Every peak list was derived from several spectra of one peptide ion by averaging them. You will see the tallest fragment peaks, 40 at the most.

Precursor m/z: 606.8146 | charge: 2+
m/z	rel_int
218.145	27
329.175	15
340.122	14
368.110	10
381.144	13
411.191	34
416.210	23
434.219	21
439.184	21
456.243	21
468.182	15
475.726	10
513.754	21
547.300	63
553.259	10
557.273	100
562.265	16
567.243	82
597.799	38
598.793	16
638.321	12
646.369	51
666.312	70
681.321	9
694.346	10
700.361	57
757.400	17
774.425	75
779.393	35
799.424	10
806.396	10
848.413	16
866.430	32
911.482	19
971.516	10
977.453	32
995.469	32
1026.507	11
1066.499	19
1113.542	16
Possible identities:
- VSDHQVLSEAK (99%)
Mods: none
Chemical formula: C51H85N15O19
Monoisotopic mass: 1211.6146 Da
Share of listed intensity explained: 85%
Order not fixed by the main ion series: none
Fragment ions: y2 = 218.15, y3-H2O = 329.18, int(SDH) = 340.12, int(DHQ) = 381.14, a4 = 411.19, y4-H2O = 416.21, y4 = 434.22, b4 = 439.18, y8(2+) = 456.24, int(SDHQ) = 468.18, y9(2+) = 513.75, y5 = 547.30, y10(2+) = 557.27, b5 = 567.24, prec-H2O(2+) = 597.80, a6 = 638.32, y6 = 646.37, b6 = 666.31, y7-NH3 = 757.40, y7 = 774.43, b7 = 779.39, b8-H2O = 848.41, b8 = 866.43, y8 = 911.48, b9-H2O = 977.45, b9 = 995.47, y9 = 1026.51, b10 = 1066.50, y10 = 1113.54

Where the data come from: Sampled organism(s): Zea mays. The data were collected using CID fragmentation.